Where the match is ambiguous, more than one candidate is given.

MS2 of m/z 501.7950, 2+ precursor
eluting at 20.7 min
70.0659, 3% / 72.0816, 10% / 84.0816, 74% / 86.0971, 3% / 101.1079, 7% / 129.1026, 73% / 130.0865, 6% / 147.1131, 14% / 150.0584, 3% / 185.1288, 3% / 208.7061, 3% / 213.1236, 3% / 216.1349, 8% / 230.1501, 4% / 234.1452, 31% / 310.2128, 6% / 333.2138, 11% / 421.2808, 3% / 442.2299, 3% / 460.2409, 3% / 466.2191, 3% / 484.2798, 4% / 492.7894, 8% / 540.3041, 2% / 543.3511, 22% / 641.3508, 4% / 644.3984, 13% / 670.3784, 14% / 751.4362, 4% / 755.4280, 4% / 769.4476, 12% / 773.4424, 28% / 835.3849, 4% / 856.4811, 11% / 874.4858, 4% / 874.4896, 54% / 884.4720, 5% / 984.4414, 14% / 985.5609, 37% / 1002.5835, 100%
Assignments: 147.1131 y1, 234.1452 y2, 333.2138 y3, 543.3511 y5, 644.3984 y6, 773.4424 y7, 874.4896 y8, 230.1501 b2, 460.2409 b4, 670.3784 b6, 769.4476 b7, 856.4811 b8, 129.1026 y1-H2O, 130.0865 y1-NH3, 216.1349 y2-H2O, 755.4280 y7-H2O, 213.1236 b2-NH3, 442.2299 b4-H2O, 751.4362 b7-H2O, 101.1079 a1, 492.7894 precursor-H2O^2, 1002.5835 precursor, 310.2128 int. PIV, 70.0659 immonium P, 72.0816 immonium V, 84.0816 immonium K-NH3, 86.0971 immonium L/I
Interpretation: KTETPIVSK 0.99
Modifications: none
Molecular formula: C44H79N11O15
Monoisotopic mass: 1001.5757 Da
Error: -0.3 ppm
Matched intensity: 86%
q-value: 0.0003
Protein's organism: Homo sapiens
Residues the ladder does not order: P5-I6

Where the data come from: Species sampled: Homo sapiens. Sample conditions: material: lung tumor tissue; clinical group: non-small cell lung carcinoma; extract: MHC class I immunoprecipitation (W6/32), eluted peptides. Undigested sample; no protease applied. Instrument: orbitrap.